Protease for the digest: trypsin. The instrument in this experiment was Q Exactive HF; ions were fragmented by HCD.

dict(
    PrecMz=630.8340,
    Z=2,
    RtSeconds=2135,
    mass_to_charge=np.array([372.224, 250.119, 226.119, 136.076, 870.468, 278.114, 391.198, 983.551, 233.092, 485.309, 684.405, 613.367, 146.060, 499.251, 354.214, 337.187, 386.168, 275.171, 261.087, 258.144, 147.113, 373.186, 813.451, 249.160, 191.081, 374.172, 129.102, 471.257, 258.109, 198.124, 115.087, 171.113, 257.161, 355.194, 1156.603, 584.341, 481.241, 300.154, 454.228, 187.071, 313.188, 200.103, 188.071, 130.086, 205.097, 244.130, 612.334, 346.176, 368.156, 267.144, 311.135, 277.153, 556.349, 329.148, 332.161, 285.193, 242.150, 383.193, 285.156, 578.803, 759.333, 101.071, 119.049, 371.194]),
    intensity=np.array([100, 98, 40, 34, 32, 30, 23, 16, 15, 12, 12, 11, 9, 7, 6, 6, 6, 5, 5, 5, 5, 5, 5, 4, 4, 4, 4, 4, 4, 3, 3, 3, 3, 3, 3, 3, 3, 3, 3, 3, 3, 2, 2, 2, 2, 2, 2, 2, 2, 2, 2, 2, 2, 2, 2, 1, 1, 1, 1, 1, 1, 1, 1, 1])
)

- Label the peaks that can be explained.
  147.113	y1 +K
275.171	y2 +Q
372.224	y3 +P
485.309	y4 +L
556.349	y5 +A
613.367	y6 +G
684.405	y7 +A
813.451	y8 +E
870.468	y9 +G
983.551	y10 +L
278.114	b2 +NY
391.198	b3 +L
129.102	y1-H2O
130.086	y1-NH3
257.161	y2-H2O
258.144	y2-NH3
354.214	y3-H2O
355.194	y3-NH3
261.087	b2-NH3
373.186	b3-H2O
374.172	b3-NH3
759.333	b8-NH3
250.119	a2
171.113	internal-LG
187.071	internal-GE
198.124	internal-PQ-CO
200.103	internal-AGA
226.119	internal-PQ
242.150	internal-GAL
249.160	internal-YL-CO
258.109	internal-GEA
277.153	internal-YL
300.154	internal-LGE
313.188	internal-AGAL
329.148	internal-EAGA
371.194	internal-LGEA
101.071	Imm-Q
136.076	Imm-Y

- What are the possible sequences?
  NYLGEAGALPQK (prob. 99%)